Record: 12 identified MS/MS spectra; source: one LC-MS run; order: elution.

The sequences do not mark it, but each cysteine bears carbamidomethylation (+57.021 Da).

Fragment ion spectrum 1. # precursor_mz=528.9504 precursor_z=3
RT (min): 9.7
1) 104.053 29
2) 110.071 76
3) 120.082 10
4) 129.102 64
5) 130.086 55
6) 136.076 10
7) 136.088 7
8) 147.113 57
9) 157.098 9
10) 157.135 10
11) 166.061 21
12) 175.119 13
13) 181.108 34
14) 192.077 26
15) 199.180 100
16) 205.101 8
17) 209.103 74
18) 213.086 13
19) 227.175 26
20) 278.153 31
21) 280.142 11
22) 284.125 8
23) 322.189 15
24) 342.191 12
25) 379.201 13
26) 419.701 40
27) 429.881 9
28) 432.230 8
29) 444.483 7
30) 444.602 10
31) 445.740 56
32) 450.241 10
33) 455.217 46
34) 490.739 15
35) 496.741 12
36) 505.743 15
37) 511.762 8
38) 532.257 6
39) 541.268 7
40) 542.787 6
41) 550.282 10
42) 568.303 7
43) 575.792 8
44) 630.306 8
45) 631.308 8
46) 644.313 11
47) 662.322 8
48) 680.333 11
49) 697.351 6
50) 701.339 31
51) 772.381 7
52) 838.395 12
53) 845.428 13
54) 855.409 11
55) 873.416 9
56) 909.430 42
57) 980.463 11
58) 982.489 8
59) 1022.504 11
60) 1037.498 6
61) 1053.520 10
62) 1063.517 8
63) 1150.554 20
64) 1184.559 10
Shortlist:
* IIAHANRFPDATMK: 0.99
Assigned peaks: y_1 +K (147.11), y_2 +M (278.15), y_3 +T (379.20), y_4 +A (450.24), y_6 +PD (662.32), y_10 (1150.55), y_10++ (575.79), y_11++ +H (644.31), y_11+++ (429.88), b_2 +II (227.18), b_10++ (568.30), y_1-H2O (129.10), y_1-NH3 (130.09), y_4-H2O (432.23), a_2 (199.18), int. AHA (280.14), int. PDA (284.13), int. IAH (322.19), int. ANR (342.19), M immonium (104.05), H immonium (110.07), F immonium (120.08)

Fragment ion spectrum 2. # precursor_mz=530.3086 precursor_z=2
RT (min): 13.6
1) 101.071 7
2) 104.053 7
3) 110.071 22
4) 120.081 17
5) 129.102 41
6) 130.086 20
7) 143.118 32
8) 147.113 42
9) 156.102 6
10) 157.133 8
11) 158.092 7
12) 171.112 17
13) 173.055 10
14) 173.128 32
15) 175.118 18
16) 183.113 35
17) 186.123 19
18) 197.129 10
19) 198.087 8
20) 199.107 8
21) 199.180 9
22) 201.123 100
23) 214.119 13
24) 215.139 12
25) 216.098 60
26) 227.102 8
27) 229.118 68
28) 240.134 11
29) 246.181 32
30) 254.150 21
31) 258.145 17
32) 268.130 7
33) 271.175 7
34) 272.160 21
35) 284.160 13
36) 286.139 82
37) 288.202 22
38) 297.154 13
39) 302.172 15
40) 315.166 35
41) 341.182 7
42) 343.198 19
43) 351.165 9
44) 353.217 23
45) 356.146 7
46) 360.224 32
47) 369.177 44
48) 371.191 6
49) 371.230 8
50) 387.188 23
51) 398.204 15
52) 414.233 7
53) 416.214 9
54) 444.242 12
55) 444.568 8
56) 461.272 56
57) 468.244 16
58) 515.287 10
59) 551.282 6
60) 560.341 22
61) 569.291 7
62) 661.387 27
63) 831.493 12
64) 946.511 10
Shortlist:
* IDGLTVTNVK: 0.99
Assigned peaks: y_1 +K (147.11), y_2 +V (246.18), y_3 +N (360.22), y_4 +T (461.27), y_5 +V (560.34), y_6 +T (661.39), y_8 +GL (831.49), y_9 +D (946.51), b_2 +ID (229.12), b_3 +G (286.14), y_1-H2O (129.10), y_1-NH3 (130.09), y_3-NH3 (343.20), y_4-NH3 (444.24), y_5-NH3++ (272.16), b_3-H2O (268.13), a_2 (201.12), a_3 (258.15), int. GL-CO (143.12), int. GL (171.11), int. DG (173.06), int. NV-CO (186.12), int. LT-H2O (197.13), int. TN-H2O (198.09), int. NV (214.12), int. LT (215.14), int. TN (216.10), int. TVT-H2O (284.16), int. VTN-H2O (297.15), int. TVT (302.17), int. VTN (315.17), int. GLTV (371.23), int. DGLT (387.19), int. VTNV (414.23), int. TVTN (416.21)

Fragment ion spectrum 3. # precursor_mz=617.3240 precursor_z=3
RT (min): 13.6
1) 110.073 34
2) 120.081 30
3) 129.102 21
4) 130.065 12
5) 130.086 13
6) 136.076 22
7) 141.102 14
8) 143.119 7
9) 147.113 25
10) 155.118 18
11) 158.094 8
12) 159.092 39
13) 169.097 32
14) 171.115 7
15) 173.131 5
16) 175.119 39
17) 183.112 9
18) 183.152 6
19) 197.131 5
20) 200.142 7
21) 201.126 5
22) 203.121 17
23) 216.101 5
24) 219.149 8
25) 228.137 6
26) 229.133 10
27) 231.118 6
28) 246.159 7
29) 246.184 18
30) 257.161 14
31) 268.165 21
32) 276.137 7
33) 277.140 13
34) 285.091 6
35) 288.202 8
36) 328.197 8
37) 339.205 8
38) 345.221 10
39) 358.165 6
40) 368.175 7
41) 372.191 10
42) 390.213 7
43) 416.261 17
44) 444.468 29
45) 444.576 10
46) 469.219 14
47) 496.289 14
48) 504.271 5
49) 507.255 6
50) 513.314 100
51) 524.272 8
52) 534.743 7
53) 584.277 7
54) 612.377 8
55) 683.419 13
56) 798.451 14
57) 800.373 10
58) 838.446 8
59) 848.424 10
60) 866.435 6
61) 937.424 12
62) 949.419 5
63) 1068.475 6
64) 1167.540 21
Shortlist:
* VMHRPSGTWDAVPAVAR: 0.99
Assigned peaks: y_1 +R (175.12), y_2 +A (246.16), y_3 +V (345.22), y_4 +A (416.26), y_5 +P (513.31), y_5++ (257.16), y_6 +V (612.38), y_7 +A (683.42), y_8 +D (798.45), b_2 +VM (231.12), b_3 +H (368.18), b_4 +R (524.27), b_8 (866.44), b_10 +WD (1167.54), b_10++ (584.28), y_1-NH3 (158.09), y_2-NH3 (229.13), y_3-NH3 (328.20), y_5-NH3 (496.29), b_4-NH3 (507.26), b_8-H2O (848.42), a_2 (203.12), int. PA-CO (141.10), int. AV-CO (143.12), int. PA (169.10), int. AV (171.12), int. AVP (268.17), int. AVPA (339.21), H immonium (110.07), W immonium (159.09)

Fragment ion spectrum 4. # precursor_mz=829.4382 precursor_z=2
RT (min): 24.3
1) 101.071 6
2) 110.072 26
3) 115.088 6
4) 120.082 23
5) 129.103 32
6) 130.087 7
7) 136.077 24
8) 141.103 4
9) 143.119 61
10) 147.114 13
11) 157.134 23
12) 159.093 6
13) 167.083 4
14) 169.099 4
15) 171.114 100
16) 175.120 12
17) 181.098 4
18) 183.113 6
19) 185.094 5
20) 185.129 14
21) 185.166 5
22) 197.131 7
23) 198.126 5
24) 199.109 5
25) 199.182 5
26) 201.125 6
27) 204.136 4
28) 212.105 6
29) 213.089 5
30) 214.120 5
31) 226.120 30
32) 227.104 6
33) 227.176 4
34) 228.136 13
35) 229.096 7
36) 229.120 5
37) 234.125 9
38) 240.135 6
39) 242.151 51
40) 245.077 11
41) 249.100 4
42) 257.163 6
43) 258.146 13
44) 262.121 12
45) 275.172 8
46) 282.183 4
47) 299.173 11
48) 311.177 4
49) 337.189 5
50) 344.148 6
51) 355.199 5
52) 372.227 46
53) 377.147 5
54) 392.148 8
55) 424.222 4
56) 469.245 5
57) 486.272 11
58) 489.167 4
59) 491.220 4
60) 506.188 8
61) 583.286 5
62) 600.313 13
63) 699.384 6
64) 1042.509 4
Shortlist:
* AVALNFDEVVNNPQK: 0.99
Assigned peaks: y_1 +K (147.11), y_2 +Q (275.17), y_3 +P (372.23), y_4 +N (486.27), y_5 +N (600.31), y_6 +V (699.38), b_2 +AV (171.11), b_3 +A (242.15), y_1-H2O (129.10), y_1-NH3 (130.09), y_2-H2O (257.16), y_2-NH3 (258.15), y_3-NH3 (355.20), y_4-NH3 (469.25), y_5-NH3 (583.29), a_2 (143.12), int. AL-CO (157.13), int. AL (185.13), int. PQ-CO (198.13), int. EV-CO (201.13), int. NP (212.11), int. VN (214.12), int. PQ (226.12), int. LN (228.14), int. NN (229.10), int. EV (229.12), int. NF-CO (234.13), int. DE (245.08), int. NF (262.12), int. ALN (299.17), int. DEV (344.15), int. NFD (377.15), int. FDE (392.15), int. FDEV (491.22), int. NFDE (506.19), Q immonium (101.07), F immonium (120.08)

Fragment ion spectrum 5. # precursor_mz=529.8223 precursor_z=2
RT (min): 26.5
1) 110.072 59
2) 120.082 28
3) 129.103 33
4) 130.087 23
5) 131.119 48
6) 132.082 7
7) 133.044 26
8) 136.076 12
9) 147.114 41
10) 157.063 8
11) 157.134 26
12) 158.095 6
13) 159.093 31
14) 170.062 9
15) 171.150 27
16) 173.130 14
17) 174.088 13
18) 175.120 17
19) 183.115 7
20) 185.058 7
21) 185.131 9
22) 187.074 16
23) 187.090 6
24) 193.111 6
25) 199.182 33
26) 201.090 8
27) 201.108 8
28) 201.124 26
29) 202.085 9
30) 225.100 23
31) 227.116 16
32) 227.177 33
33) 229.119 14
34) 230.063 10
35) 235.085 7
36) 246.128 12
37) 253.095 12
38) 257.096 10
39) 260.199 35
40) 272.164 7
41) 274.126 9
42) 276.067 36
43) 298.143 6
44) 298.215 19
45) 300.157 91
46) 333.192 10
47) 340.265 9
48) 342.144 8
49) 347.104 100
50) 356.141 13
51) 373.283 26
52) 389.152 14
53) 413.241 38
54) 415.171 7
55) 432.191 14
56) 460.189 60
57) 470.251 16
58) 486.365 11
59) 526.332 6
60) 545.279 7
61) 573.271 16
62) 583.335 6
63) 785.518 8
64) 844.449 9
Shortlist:
* LCDALILIK: 0.99
Assigned peaks: y_1 +K (147.11), y_2 +I (260.20), y_3 +L (373.28), y_4 +I (486.37), y_7 +DAL (785.52), b_2 +LC (274.13), b_3 +D (389.15), b_4 +A (460.19), b_5 +L (573.27), y_1-H2O (129.10), y_1-NH3 (130.09), a_2 (246.13), a_4 (432.19), a_5 (545.28), C(cam) immonium (133.04)

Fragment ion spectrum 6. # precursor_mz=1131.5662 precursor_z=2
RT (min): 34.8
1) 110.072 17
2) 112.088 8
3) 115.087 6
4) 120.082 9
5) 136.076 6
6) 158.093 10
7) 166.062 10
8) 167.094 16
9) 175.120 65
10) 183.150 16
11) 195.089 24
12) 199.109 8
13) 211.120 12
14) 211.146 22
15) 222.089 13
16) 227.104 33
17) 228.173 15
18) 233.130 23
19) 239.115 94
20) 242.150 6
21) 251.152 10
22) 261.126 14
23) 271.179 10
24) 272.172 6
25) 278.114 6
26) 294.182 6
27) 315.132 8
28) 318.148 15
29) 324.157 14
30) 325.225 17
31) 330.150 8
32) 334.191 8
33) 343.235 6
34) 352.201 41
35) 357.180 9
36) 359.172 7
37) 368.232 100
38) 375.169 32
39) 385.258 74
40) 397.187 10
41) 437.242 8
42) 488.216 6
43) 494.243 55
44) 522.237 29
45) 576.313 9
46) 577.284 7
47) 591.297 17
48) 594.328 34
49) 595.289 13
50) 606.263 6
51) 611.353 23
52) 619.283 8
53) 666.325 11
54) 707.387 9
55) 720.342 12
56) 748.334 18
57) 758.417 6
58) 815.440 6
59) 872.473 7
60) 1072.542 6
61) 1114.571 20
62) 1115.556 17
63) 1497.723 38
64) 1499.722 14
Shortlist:
* THLQDAVPMTFGQELGSFGAR: 0.90
Assigned peaks: y_1 +R (175.12), y_7 (707.39), y_14 (1497.72), b_2 +TH (239.12), b_3 +L (352.20), b_5 +QD (595.29), b_6 +A (666.33), y_1-NH3 (158.09), b_3-H2O (334.19), a_2 (211.12), int. QDA (315.13), int. PMT (330.15), int. LQD (357.18), int. HLQD (494.24), H immonium (110.07), R-NH3 immonium (112.09), F immonium (120.08)

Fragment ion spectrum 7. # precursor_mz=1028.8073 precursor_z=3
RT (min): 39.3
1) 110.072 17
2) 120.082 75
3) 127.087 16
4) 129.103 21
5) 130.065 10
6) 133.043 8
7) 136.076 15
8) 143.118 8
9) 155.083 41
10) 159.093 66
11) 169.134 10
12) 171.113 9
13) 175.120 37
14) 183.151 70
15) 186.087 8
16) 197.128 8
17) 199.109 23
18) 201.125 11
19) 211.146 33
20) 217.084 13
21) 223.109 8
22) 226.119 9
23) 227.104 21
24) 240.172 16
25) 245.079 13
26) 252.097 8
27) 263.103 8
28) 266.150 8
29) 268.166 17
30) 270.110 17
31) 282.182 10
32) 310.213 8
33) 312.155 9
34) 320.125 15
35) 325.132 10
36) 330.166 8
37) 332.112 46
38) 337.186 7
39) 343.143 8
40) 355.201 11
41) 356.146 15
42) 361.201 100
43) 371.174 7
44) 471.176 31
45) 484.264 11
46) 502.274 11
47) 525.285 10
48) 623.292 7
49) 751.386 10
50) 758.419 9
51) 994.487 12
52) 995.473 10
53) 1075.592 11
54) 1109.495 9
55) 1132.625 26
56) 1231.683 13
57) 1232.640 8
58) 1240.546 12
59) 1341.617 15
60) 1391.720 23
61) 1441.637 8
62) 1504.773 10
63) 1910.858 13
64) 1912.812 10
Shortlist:
* FDGPIVSEDLTPEEDVTMDNEKFDWR: 0.90
Assigned peaks: y_1 +R (175.12), y_2 +W (361.20), y_4 +FD (623.29), y_4++ (312.16), y_5 +K (751.39), y_7 +NE (994.49), y_8 +D (1109.50), y_9 +M (1240.55), y_15 (1910.86), b_2 +FD (263.10), b_3 +G (320.13), int. GPI (268.17), int. DGP (270.11), int. PIV (310.21), int. DLT (330.17), int. SED (332.11), int. PEE (356.15), int. PEED (471.18), F immonium (120.08), W immonium (159.09)

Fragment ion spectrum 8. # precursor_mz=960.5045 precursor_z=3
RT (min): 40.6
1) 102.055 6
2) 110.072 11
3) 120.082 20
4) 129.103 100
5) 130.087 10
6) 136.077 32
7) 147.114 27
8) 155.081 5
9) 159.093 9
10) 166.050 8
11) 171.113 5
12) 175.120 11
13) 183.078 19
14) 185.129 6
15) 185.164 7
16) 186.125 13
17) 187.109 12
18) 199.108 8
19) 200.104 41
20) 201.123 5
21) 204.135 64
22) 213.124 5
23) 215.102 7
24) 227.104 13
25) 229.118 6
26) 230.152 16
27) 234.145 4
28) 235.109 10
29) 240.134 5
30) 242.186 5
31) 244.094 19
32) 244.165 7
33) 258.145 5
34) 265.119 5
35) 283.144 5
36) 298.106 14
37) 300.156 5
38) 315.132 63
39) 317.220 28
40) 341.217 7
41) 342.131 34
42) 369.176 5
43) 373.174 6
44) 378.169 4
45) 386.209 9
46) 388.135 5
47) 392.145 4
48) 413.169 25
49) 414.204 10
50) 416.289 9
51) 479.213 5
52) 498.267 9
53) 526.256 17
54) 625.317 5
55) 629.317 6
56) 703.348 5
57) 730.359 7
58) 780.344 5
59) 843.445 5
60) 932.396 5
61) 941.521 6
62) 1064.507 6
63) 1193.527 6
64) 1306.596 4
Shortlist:
* AQDVYTKEEELLKEDFPEDALVIGK: 0.90
Assigned peaks: y_1 +K (147.11), y_2 +G (204.14), y_3 +I (317.22), y_4 +V (416.29), b_2 +AQ (200.10), b_3 +D (315.13), b_4 +V (414.20), y_1-H2O (129.10), y_1-NH3 (130.09), y_2-H2O (186.13), y_2-NH3 (187.11), b_2-NH3 (183.08), b_3-NH3 (298.11), a_4 (386.21), int. IG (171.11), int. AL (185.13), int. PE-CO (199.11), int. DV (215.10), int. PE (227.10), int. TK (230.15), int. KE-H2O (240.13), int. LK (242.19), int. QD (244.09), int. KE (258.15), int. YT (265.12), int. DAL (300.16), int. PED (342.13), int. KED (373.17), int. DVY (378.17), int. EEE (388.14), int. EDF (392.15), int. PEDA (413.17), int. DVYT (479.21), int. PEDAL (526.26), E immonium (102.06), F immonium (120.08), Y immonium (136.08)

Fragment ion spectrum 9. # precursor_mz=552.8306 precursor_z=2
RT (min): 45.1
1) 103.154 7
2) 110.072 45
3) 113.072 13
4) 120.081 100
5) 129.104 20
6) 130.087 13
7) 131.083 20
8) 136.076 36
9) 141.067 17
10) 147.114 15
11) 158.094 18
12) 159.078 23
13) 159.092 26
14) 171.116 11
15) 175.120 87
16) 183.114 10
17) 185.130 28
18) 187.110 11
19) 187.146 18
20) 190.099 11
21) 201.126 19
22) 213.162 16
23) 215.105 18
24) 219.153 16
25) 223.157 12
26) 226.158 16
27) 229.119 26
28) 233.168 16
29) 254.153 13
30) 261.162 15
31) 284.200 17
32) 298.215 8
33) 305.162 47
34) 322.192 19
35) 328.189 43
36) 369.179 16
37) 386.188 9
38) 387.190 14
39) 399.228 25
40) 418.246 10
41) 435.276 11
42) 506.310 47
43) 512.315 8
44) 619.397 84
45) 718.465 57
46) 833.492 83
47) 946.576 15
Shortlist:
* GTIDVLALFR: 0.99
Assigned peaks: y_1 +R (175.12), y_2 +F (322.19), y_3 +L (435.28), y_4 +A (506.31), y_5 +L (619.40), y_6 +V (718.47), y_7 +D (833.49), y_8 +I (946.58), b_2 +GT (159.08), b_4 +ID (387.19), y_1-NH3 (158.09), y_2-NH3 (305.16), y_3-NH3 (418.25), b_2-H2O (141.07), b_3-H2O (254.15), b_4-H2O (369.18), a_2 (131.08), int. LA (185.13), int. DV-CO (187.11), int. ID-CO (201.13), int. VL (213.16), int. DV (215.11), int. ID (229.12), int. LF-CO (233.17), int. LF (261.16), int. VLA (284.20), int. LAL (298.22), int. IDV (328.19), int. DVLA (399.23), F immonium (120.08)

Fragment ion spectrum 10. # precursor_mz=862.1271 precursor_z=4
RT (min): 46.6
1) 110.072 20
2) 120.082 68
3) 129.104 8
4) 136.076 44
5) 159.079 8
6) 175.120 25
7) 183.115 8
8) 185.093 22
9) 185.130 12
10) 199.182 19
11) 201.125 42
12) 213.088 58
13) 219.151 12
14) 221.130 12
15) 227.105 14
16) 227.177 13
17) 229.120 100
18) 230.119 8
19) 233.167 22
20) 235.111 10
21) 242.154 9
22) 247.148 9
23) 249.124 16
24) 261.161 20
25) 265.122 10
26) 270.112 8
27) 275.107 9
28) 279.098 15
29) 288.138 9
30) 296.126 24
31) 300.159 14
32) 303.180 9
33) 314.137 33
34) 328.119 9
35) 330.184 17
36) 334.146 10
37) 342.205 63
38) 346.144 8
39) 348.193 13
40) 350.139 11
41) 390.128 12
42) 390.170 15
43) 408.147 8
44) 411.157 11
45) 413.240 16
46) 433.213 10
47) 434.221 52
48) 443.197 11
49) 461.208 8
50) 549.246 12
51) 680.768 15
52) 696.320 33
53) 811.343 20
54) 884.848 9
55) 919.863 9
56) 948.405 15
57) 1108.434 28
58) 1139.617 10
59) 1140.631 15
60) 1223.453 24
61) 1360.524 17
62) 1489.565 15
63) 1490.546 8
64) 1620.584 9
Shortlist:
* IDLLADPDTFVEYDAFMEHDCHDFDMQR: 0.99
Assigned peaks: y_1 +R (175.12), y_2 +Q (303.18), y_3 +M (434.22), y_4 +D (549.25), y_5 +F (696.32), y_6 +D (811.34), y_7 +H (948.41), y_8 +C (1108.43), y_9 +D (1223.45), y_10 +H (1360.52), y_10++ (680.77), y_11 +E (1489.57), y_14++ +AFM (919.86), b_2 +ID (229.12), b_3 +L (342.21), a_2 (201.13), int. DP-CO (185.09), int. LA (185.13), int. LL-CO (199.18), int. DP (213.09), int. TF-CO (221.13), int. LL (227.18), int. TF (249.12), int. YD (279.10), int. PDT-H2O (296.13), int. LAD (300.16), int. PDT (314.14), int. TFV-H2O (330.18), int. TFV (348.19), int. YDA (350.14), int. DLLA (413.24), int. PDTF (461.21), H immonium (110.07), F immonium (120.08), Y immonium (136.08)

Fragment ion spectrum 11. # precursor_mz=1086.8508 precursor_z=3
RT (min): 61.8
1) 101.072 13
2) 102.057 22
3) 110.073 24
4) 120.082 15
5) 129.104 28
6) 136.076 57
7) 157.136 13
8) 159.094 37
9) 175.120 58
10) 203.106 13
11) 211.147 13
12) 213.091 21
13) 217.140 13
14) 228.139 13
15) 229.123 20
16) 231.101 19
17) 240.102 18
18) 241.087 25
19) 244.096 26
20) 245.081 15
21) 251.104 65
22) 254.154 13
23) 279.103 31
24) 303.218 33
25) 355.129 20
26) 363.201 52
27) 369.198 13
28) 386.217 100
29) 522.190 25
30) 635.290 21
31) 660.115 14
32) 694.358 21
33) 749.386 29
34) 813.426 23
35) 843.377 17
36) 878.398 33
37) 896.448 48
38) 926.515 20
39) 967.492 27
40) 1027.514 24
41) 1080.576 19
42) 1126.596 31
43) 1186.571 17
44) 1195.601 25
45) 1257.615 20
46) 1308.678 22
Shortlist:
* DYENLKDPLTEEEQDMLDLAFGLTDTSR: 0.90
Assigned peaks: y_1 +R (175.12), y_3 +TS (363.20), y_7 (749.39), y_8 +F (896.45), y_9 +A (967.49), y_10 +L (1080.58), y_11 +D (1195.60), y_12 +L (1308.68), b_2 +DY (279.10), b_4 +EN (522.19), b_7 +LKD (878.40), y_4-NH3++ (231.10), a_2 (251.10), int. PL (211.15), int. EN (244.10), Q immonium (101.07), E immonium (102.06), F immonium (120.08), Y immonium (136.08)

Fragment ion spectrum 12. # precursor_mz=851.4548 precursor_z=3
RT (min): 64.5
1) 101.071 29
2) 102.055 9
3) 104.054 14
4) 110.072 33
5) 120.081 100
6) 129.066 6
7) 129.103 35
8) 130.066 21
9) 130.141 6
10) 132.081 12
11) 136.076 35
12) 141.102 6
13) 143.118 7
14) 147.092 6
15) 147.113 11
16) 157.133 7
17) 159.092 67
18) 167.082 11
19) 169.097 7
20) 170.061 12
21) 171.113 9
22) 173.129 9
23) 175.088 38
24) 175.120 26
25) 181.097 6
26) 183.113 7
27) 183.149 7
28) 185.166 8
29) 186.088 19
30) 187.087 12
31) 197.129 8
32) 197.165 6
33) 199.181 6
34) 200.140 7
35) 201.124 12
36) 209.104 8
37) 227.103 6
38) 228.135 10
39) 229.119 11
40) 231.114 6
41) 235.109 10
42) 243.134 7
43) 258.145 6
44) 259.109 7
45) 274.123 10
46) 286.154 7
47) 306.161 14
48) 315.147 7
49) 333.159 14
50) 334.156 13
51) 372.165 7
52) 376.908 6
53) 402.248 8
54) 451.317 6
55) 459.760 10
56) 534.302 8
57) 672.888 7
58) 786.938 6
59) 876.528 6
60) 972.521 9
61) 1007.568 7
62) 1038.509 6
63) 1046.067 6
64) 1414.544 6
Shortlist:
* FWQFGQWVEVLVDDRLPVYR: 0.90
Assigned peaks: y_1 +R (175.12), y_4 +PVY (534.30), y_6++ +RL (402.25), y_7++ +D (459.76), y_11++ (672.89), y_13++ +VE (786.94), y_16++ +GQW (972.52), y_17++ +F (1046.07), b_2 +FW (334.16), a_2 (306.16), int. QFG (333.16), int. GQW (372.17), Q immonium (101.07), E immonium (102.06), F immonium (120.08), Y immonium (136.08), W immonium (159.09)

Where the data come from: The study covers Rattus norvegicus and Clonorchis sinensis. Conditions of this sample: time: adult stage. The digesting enzyme was trypsin. The peptides were measured on LTQ Orbitrap Elite.